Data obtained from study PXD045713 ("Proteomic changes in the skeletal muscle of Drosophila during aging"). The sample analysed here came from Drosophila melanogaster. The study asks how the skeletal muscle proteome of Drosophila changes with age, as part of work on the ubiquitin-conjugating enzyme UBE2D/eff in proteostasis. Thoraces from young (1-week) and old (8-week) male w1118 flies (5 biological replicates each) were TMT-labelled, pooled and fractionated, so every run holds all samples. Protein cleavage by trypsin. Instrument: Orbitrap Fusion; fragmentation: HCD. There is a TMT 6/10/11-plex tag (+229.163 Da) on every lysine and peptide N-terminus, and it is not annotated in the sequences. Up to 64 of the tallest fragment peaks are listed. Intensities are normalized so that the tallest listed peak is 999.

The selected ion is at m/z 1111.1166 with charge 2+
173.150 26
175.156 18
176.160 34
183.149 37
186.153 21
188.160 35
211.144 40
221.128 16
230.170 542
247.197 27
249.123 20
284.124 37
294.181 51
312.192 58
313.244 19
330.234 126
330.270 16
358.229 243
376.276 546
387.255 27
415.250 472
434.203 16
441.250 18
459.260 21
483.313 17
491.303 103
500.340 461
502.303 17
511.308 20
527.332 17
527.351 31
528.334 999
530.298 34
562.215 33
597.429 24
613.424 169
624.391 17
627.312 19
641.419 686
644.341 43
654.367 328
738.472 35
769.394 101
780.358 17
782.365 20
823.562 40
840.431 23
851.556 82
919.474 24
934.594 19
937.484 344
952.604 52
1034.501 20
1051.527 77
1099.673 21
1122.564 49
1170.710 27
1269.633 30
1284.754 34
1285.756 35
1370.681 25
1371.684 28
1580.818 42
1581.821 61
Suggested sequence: QGLLPLTFANPADYDK
Confidence: high
Close rivals: none in contention
Modifications: only the fixed ones | Bond coverage: 15 of 15 | Precursor neutral mass: 2220.219 Da
Fragment assignments:
mz,ion
183.149,internal LP-CO
211.144,internal LP
221.128,internal TF-CO
230.170,whole tag
249.123,internal TF
284.124,internal PAD
294.181,internal PLT-H2O
312.192,internal PLT
330.234,a1
358.229,b1
376.276,y1
387.255,a2
415.250,b2
434.203,internal TFAN
459.260,internal PLTF
491.303,y2
500.340,a3
511.308,b3-NH3
528.334,b3
530.298,internal PLTFA
562.215,internal PADYD
613.424,a4
624.391,b4-NH3
641.419,b4
644.341,internal PLTFAN
654.367,y3
738.472,b5
769.394,y4
823.562,a6
840.431,y5
851.556,b6
919.474,y6-H2O
934.594,b7-H2O
937.484,y6
952.604,b7
1034.501,y7-NH3
1051.527,y7
1099.673,b8
1122.564,y8
1170.710,b9
1269.633,y9
1284.754,b10
1285.756,b10+i
1370.681,y10
1371.684,y10+i
1580.818,y12
1581.821,y12+i